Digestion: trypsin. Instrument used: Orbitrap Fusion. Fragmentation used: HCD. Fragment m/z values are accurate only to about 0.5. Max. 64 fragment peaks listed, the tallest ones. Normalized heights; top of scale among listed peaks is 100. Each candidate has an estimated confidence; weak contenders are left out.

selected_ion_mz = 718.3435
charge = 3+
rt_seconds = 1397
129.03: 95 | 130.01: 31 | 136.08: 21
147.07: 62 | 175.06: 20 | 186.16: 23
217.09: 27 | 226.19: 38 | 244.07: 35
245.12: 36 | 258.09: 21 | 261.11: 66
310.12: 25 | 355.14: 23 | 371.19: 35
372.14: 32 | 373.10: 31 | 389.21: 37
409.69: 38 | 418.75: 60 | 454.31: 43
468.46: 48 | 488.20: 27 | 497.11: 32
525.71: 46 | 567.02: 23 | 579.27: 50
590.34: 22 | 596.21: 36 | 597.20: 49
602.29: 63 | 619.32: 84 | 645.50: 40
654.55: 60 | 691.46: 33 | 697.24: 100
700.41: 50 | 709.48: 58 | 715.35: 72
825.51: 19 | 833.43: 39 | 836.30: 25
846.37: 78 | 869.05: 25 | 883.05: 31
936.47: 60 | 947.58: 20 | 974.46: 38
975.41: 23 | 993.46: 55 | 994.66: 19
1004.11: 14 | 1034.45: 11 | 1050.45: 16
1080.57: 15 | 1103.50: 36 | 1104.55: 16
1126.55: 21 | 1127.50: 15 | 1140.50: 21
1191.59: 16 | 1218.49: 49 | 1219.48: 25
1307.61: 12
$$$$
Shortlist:
* GRM[Oxidation]SMKEVDEQMLNVQNK [0.55]
* GRMSM[Oxidation]KEVDEQMLNVQNK [0.40]
Too few site-determining ions to place the modification firmly.
Measured neutral mass: 2152.009 Da
Ion assignments (top candidate): {"129.03": "y1-18", "147.07": "y1", "186.16": "a2", "261.11": "y2", "371.19": "y3-18", "389.21": "y3", "418.75": "b7^2", "468.46": "b8^2", "488.20": "y4", "525.71": "b9^2 or y13^3", "579.27": "b5", "590.34": "b10^2", "602.29": "y5", "654.55": "b11^2", "715.35": "y6", "833.43": "b14^2", "836.30": "b7", "846.37": "y7", "883.05": "b15^2", "974.46": "y8", "975.41": "y8 isotope", "1004.11": "b17^2", "1050.45": "b9", "1103.50": "y9", "1104.55": "y9 isotope", "1218.49": "y10", "1219.48": "y10 isotope", "1307.61": "b11"}